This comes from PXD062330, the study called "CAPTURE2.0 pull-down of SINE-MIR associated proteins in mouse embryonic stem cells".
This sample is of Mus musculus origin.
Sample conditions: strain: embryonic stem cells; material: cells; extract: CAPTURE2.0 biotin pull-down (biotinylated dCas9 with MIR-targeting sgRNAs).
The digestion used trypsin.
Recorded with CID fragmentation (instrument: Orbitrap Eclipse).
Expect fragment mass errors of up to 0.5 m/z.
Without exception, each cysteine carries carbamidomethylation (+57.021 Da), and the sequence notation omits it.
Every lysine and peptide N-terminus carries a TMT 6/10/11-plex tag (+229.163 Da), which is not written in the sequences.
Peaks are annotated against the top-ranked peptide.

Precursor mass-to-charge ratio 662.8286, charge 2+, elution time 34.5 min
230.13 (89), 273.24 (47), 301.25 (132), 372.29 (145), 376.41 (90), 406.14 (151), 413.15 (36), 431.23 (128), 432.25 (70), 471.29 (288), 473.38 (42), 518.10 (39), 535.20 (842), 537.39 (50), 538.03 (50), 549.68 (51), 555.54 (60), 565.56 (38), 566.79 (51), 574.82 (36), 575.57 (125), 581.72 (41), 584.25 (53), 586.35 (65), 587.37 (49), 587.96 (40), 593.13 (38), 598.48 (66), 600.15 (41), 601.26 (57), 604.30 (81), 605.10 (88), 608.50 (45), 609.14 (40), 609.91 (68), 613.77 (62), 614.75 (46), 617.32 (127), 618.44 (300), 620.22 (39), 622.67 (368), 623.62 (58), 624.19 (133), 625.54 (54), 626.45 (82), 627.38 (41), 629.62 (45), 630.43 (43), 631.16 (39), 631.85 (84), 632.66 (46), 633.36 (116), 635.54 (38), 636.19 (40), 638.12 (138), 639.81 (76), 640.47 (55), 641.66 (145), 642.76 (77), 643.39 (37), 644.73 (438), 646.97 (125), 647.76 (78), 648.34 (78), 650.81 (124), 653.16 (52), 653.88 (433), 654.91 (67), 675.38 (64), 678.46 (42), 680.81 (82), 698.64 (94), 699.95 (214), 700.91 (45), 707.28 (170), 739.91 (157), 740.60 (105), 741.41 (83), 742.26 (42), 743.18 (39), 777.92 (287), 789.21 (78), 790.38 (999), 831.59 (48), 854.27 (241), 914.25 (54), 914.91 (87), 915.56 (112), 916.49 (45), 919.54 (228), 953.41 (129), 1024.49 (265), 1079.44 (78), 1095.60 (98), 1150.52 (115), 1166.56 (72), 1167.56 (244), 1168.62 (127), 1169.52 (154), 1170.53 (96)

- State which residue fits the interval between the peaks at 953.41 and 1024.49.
  A residue mass of 71.04, that of alanine (A), matches the observed gap of 71.08.

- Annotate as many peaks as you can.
  406.14 → y3 +CAR
535.20 → y4 +E
707.28 → y6 +GD
854.27 → y7 +F
953.41 → y8 +V
1024.49 → y9 +A
301.25 → b1 +A
372.29 → b2 +A
471.29 → b3 +V
618.44 → b4 +F
675.38 → b5 +G
790.38 → b6 +D
919.54 → b7 +E
1079.44 → b8 +C
1150.52 → b9 +A
273.24 → a1
653.88 → parent-H2O(2+)

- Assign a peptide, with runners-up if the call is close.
  AAVFGDECAR (0.99)

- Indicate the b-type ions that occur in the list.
  b1, b2, b3, b4, b5, b6, b7, b8 and b9.

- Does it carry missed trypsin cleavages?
  No missed sites.

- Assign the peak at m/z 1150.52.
  The peak at m/z 1150.52 is the ion b9, which here means the first 9 residues (AAVFGDECA), charge 1+.